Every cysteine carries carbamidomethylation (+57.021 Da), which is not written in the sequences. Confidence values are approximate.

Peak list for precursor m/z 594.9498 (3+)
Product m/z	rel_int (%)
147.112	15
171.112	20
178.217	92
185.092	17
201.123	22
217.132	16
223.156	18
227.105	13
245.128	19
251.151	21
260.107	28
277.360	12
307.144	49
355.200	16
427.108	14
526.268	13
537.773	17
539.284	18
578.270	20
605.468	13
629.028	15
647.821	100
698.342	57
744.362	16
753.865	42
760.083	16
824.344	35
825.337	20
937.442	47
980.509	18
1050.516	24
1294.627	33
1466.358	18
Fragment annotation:
- 147.112: y1
- 217.132: int(PF-CO)
- 245.128: int(PF)
- 260.107: b3
- 307.144: y2
- 578.270: y4
- 647.821: y10^2
- 698.342: y11^2
- 753.865: y12-NH3^2
- 824.344: y6
- 1050.516: y8
- 1294.627: y10
Candidate: AGMQTPFLIMDRDCK
How sure: 99%
Theoretical neutral mass: 1781.8263 Da
Bonds covered: 8 of 14
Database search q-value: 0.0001
Precursor neutral mass: 1781.828 Da

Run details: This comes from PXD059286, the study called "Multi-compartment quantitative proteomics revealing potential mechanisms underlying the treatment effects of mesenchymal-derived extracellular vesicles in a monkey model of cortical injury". The sample originates from Macaca mulatta. Experimental condition: material: depleted plasma; health: cortical injury of primary motor cortex; time: 14 days after injury (before second infusion). The protease used was trypsin. Which instrument and fragmentation? Orbitrap Fusion Lumos and HCD.